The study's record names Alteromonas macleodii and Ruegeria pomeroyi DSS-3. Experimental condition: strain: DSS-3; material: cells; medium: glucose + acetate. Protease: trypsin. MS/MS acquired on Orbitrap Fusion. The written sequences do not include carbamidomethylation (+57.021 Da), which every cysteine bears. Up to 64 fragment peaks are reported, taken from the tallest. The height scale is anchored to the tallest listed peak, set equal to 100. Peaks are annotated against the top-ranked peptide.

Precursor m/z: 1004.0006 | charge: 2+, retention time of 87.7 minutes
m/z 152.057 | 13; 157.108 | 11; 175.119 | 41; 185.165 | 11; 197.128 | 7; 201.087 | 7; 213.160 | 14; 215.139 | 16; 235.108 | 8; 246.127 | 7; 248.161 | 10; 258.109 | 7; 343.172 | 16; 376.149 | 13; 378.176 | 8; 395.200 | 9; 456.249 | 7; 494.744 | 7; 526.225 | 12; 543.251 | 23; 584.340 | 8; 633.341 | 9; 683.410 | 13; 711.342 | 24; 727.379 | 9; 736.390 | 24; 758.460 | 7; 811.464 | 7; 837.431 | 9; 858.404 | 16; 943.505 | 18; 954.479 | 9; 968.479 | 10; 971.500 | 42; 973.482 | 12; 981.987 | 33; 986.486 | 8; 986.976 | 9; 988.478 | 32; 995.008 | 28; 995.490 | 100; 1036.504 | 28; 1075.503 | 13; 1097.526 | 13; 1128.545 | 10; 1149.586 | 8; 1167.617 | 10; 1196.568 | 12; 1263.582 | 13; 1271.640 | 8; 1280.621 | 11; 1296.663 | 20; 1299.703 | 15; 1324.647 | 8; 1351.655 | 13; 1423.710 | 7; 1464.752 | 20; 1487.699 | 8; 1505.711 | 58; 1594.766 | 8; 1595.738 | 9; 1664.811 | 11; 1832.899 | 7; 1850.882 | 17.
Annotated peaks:
m/z 175.119: y1 +R
m/z 395.200: y3 +YG
m/z 711.342: y6 +NTT
m/z 1036.504: y9 +PVE
m/z 1149.586: y10 +L
m/z 1280.621: y11 +M
m/z 1351.655: y12 +A
m/z 1464.752: y13 +L
m/z 1664.811: y15 +AE
m/z 1850.882: y17 +GE
m/z 343.172: b3 +RGE
m/z 543.251: b5 +AE
m/z 727.379: b7 +LA
m/z 858.404: b8 +M
m/z 971.500: b9 +L
m/z 1167.617: b11 +PV
m/z 1296.663: b12 +E
m/z 1832.899: b17
m/z 157.108: y1-H2O
m/z 378.176: y3-NH3
m/z 1263.582: y11-NH3
m/z 526.225: b5-NH3
m/z 954.479: b9-NH3
m/z 1594.766: b15-H2O
m/z 943.505: a9
m/z 995.008: precursor-H2O^2
m/z 995.490: precursor-NH3^2
m/z 197.128: internal PV
m/z 201.087: internal EA
m/z 258.109: internal GEA
Top candidate: RGEAELAMLPVENTTYGR
Estimated confidence: very strong, 99%
PTMs: none
Calculated monoisotopic mass: 2005.9891 Da
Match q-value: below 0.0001
Protein: prephenate dehydratase (SPO3539, Q5LMM4)
Precursor neutral mass: 2005.987 Da
Stretches of unproven order: G2-E3, A4-E5, P10-V11, N13-T15, Y16-G17